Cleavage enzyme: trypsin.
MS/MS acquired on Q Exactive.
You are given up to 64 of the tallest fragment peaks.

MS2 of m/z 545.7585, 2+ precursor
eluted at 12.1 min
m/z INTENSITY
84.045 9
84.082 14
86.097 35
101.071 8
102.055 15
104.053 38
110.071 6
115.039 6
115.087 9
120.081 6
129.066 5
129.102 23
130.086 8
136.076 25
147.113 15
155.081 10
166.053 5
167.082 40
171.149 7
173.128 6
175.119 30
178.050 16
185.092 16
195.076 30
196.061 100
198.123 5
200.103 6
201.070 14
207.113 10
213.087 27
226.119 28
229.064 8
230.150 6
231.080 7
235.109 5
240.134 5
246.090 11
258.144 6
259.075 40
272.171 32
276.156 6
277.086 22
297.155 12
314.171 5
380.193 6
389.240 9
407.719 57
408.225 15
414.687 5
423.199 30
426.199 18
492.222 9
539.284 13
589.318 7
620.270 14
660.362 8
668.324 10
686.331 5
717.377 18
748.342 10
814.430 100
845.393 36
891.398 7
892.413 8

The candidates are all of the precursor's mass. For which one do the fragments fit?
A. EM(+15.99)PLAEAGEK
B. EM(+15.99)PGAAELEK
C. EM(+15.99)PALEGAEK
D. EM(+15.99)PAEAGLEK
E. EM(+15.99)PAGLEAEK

B, EM(+15.99)PGAAELEK. b and y ions matched to peaks: 6 for A, 9 for B, 6 for C, 7 for D and 7 for E.

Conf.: 99%
Marked peaks: E-18 immonium 84.045, K-17 immonium 84.082, L/I immonium 86.097, a1 102.055, M immonium 104.053, y1-18 129.102, y1-17 130.086, y1 147.113, int GAA 200.103, b2-64 213.087, int PGA 226.119, y2-18 258.144, b2-18 259.075, y2 276.156, b2 277.086, int PGAA 297.155, int AEL 314.171, y3 389.240, y8(2+) 407.719, int PGAAE 426.199, int PGAAEL 539.284, y5 589.318, y6 660.362, y7 717.377, y8 814.430